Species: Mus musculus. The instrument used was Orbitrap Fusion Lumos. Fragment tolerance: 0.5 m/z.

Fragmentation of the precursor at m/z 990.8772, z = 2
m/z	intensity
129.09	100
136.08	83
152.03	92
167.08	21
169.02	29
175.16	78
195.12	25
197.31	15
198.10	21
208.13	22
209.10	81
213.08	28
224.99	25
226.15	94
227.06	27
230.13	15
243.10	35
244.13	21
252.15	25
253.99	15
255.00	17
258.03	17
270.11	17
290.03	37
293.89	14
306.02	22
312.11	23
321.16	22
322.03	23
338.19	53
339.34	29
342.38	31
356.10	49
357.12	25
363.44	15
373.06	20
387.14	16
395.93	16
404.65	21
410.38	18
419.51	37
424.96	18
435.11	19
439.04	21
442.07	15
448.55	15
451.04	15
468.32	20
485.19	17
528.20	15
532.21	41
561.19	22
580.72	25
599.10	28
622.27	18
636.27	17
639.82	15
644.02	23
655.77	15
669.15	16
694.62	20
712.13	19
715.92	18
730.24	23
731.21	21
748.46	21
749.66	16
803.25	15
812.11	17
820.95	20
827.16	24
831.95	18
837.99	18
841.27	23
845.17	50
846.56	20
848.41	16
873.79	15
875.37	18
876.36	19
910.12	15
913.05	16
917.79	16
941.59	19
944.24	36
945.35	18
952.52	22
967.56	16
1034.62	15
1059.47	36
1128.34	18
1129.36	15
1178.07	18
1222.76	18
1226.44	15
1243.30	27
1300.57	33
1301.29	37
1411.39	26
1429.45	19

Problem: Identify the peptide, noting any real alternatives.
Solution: NKLEGDS(+79.97)DVDS(+79.97)ELEDR
Match confidence: 0.99

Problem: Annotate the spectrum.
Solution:
175.16,y1
224.99,b2-H2O
226.15,b2-NH3
243.10,b2
290.03,y2
338.19,b3-H2O
356.10,b3
468.32,b4-NH3
485.19,b4
532.21,y4
730.24,y6-H3PO4
841.27,b8-H3PO4
845.17,y7-H3PO4
944.24,y8-H3PO4
945.35,y8-H3PO4+i
1059.47,y9-H3PO4
1226.44,y10-H3PO4

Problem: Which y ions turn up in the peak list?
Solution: y1, y2 and y4.

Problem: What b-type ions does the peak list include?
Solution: b2, b3 and b4.

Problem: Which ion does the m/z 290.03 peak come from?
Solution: m/z 290.03 represents y2, namely the last 2 residues (DR), charge 1+.

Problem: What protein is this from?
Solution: Unconventional myosin-XVIIIa (Myo18a, Q9JMH9), residues 1960 to 1975.